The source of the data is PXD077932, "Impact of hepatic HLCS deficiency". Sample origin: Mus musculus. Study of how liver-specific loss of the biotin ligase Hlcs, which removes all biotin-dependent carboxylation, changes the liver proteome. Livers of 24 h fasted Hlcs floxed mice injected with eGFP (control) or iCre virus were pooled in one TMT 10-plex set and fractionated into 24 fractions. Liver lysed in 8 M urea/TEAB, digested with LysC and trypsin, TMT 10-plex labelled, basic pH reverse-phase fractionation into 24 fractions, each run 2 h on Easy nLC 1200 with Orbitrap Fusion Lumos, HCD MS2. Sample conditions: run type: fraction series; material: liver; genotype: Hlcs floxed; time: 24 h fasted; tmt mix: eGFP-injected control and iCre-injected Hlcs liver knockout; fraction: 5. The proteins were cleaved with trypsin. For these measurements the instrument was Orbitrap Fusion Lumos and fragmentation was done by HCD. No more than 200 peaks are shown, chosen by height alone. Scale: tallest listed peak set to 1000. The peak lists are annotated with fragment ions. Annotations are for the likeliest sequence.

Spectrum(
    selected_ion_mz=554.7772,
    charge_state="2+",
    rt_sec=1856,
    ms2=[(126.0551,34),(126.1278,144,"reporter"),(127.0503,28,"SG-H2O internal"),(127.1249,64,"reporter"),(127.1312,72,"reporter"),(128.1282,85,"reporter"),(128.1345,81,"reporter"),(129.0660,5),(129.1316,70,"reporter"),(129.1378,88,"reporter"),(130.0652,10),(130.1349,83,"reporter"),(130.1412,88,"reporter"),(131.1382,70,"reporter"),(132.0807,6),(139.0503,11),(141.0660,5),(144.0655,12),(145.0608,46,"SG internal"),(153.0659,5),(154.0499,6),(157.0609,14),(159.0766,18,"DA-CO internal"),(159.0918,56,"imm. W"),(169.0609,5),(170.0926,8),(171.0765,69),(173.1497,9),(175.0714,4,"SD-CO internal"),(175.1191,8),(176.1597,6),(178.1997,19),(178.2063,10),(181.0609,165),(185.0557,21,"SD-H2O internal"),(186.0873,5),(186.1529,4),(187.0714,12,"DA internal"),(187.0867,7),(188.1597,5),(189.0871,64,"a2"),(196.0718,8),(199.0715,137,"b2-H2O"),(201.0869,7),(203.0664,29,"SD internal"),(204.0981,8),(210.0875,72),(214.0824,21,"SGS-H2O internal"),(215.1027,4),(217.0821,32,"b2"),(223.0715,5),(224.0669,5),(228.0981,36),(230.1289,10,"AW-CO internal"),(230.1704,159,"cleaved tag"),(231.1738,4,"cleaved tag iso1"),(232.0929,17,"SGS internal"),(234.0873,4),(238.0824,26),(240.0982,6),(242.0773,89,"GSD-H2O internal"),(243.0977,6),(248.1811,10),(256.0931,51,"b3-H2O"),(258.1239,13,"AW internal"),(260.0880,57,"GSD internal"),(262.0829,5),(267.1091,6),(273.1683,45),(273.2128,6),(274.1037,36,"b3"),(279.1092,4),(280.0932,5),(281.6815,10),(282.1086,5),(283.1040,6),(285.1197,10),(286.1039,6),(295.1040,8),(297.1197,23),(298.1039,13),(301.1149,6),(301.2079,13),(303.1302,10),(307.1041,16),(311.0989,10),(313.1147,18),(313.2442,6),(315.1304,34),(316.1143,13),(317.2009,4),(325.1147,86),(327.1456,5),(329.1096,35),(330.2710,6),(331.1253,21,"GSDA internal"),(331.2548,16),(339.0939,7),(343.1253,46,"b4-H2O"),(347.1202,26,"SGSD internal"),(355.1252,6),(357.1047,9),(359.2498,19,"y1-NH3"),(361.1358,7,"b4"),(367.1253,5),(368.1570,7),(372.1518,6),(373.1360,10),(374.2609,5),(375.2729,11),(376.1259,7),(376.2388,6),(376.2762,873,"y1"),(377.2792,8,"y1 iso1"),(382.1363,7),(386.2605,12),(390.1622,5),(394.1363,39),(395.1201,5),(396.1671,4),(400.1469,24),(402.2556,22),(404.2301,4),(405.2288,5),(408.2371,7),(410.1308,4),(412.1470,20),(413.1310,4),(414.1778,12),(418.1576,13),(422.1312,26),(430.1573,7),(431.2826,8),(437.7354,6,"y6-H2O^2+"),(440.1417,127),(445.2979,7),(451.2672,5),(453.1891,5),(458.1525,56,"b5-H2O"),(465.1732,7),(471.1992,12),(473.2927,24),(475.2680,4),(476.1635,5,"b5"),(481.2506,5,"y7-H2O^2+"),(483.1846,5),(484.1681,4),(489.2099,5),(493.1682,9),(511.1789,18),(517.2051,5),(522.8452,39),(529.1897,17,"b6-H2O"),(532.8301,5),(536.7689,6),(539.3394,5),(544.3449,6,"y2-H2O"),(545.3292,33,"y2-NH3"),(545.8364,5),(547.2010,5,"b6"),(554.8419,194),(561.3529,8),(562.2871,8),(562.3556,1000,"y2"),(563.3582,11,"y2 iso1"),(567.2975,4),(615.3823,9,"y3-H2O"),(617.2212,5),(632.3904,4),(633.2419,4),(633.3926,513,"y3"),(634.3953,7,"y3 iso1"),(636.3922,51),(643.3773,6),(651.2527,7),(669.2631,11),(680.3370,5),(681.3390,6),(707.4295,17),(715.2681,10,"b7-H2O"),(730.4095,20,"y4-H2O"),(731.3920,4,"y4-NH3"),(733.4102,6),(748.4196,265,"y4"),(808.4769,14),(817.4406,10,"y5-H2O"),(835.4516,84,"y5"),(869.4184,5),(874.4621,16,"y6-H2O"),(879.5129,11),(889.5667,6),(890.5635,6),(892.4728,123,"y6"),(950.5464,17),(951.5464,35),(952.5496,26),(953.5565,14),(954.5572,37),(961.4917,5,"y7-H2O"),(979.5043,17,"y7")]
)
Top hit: ESGSDAWK(+229.16)
Conf.: very high, 99%
Molecular formula: C45[13C]4H74N11[15N]O17
Calculated monoisotopic mass: 1107.5399 Da
Protein's organism: Mus musculus